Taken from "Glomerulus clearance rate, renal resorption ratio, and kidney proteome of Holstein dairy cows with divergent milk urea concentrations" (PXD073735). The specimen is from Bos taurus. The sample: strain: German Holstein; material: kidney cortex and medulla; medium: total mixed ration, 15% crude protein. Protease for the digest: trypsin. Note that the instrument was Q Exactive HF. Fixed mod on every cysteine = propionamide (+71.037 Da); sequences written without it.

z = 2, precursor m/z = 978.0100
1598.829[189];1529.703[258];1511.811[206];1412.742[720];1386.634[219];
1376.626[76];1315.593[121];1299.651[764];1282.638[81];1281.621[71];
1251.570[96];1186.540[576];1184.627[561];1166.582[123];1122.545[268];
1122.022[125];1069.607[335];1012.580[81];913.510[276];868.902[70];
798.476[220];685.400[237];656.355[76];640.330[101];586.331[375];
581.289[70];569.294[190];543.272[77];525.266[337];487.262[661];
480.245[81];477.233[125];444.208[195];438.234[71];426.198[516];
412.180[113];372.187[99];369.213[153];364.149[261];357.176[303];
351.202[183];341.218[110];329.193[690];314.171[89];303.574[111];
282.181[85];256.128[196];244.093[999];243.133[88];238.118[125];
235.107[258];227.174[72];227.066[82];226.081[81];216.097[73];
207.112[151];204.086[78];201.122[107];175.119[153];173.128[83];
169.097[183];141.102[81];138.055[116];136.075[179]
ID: DQLSVLDN(deam)GVDIVVGTPGR - 99%
PTMs: deamidation on N8 | Cleavages seen: 15 of 18 | Protein's organism: Bos taurus
Assignments:
mz,ion
173.128,int. LS-CO
175.119,y1
201.122,int. LS
216.097,a2
226.081,b2-H2O
227.066,b2-NH3
238.118,int. GTP-H2O
244.093,b2
256.128,int. GTP
329.193,y3
357.176,b3
426.198,b4-H2O
444.208,b4
487.262,y5
525.266,b5-H2O
543.272,b5
586.331,y6
656.355,b6
685.400,y7
798.476,y8
913.510,y9
1012.580,y10
1069.607,y11
1184.627,y12
1282.638,y13-NH3
1299.651,y13
1412.742,y14
1511.811,y15
1598.829,y16